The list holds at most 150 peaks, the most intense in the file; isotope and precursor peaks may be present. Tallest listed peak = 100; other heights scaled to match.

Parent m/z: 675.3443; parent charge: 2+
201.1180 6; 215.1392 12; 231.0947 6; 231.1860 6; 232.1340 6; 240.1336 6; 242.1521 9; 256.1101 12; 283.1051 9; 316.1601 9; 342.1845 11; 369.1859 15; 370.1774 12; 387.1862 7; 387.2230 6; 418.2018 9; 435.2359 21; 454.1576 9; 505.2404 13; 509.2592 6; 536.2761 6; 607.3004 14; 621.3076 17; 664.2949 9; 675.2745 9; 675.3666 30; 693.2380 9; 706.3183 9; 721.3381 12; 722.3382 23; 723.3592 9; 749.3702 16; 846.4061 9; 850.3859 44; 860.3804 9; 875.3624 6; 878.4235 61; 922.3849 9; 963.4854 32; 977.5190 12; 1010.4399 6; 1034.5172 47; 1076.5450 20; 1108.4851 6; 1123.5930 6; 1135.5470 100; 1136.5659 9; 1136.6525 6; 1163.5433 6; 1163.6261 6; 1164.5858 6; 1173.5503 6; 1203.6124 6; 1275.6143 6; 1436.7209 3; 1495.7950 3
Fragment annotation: y3 +PYR at 435.24, y4 +W at 621.31, y5 +Q at 749.37, y6 +E at 878.42, y8 +GV at 1034.52, y9 +T at 1135.55, b2 +TL at 215.14, y3-17 at 418.20, internal TGVE at 387.19
Proposed peptide: TLTGVEQWPYR (confidence 99%)
Modifications: none; Matched intensity: 38%

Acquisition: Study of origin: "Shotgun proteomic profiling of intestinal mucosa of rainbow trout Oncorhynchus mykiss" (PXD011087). Taxon: Oncorhynchus mykiss. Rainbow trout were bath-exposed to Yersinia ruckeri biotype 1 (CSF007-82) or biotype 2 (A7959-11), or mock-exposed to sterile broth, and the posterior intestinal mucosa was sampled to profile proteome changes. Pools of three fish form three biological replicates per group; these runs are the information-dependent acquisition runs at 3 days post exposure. Recorded for this sample: material: posterior intestinal mucosa; treatment: Yersinia ruckeri biotype 1 (CSF007-82) bath exposure; time: 3 days post exposure; extract: FASP tryptic digest. The protease here was trypsin. Measurements were performed with TripleTOF 5600 as the instrument.